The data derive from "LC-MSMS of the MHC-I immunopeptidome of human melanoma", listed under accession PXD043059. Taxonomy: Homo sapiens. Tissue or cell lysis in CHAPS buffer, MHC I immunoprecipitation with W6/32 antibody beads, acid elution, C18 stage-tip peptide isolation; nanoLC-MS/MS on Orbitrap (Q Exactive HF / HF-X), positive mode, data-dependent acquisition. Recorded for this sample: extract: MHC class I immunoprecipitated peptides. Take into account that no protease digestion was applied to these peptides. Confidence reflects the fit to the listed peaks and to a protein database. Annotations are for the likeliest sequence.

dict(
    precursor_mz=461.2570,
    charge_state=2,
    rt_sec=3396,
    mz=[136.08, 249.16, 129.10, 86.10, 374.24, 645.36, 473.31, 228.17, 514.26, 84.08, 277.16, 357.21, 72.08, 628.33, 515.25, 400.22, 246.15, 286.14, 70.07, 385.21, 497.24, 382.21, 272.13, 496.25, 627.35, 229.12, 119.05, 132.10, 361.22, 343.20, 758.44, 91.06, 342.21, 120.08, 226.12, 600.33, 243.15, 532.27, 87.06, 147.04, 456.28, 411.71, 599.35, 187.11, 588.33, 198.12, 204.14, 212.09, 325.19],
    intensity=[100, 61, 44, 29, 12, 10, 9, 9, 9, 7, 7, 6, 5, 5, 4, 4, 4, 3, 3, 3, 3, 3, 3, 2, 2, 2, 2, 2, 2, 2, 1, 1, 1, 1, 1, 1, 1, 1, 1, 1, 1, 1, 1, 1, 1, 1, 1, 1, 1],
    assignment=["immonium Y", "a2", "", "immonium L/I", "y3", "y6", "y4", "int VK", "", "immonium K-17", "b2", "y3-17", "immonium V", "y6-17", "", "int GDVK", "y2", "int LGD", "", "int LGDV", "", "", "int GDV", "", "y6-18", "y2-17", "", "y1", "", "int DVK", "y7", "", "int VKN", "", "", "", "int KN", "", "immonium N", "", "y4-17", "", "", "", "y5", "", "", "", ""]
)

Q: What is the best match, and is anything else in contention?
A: YLGDVKNI (0.99)

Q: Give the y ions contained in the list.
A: y1, y2, y3, y4, y5, y6 and y7.